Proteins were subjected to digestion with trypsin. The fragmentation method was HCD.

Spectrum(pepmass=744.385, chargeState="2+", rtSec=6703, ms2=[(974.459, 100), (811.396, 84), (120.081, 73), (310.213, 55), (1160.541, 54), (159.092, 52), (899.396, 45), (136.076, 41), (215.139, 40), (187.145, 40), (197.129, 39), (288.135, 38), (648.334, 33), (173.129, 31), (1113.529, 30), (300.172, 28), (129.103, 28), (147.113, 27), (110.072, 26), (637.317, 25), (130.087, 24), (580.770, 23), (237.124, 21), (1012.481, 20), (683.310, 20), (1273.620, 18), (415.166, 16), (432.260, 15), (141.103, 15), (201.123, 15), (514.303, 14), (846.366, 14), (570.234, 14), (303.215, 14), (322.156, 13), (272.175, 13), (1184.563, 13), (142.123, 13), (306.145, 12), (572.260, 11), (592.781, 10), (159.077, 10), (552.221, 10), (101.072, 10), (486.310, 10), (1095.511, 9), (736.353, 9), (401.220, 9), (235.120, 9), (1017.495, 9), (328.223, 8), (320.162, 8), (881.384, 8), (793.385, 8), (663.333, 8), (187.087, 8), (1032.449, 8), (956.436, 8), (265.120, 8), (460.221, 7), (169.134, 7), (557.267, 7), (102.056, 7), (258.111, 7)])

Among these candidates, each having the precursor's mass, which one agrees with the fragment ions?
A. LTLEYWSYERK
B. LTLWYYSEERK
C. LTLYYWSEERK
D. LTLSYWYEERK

Answer: B
b and y ions matched: 9 for A, 13 for B, 10 for C and 9 for D.

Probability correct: 0.99
Fragment annotation: 147.11 = y1, 303.22 = y2, 432.26 = y3, 648.33 = y5, 811.40 = y6, 974.46 = y7, 1160.54 = y8, 580.77 = y8^2, 1273.62 = y9, 637.32 = y9^2, 215.14 = b2, 328.22 = b3, 514.30 = b4, 129.10 = y1-H2O, 130.09 = y1-NH3, 793.39 = y6-H2O, 572.26 = y8-NH3^2, 197.13 = b2-H2O, 310.21 = b3-H2O, 187.15 = a2, 486.31 = a4, 272.18 = internal LW-CO, 300.17 = internal LW, 401.22 = internal TLW, 102.06 = E immonium, 136.08 = Y immonium, 159.09 = W immonium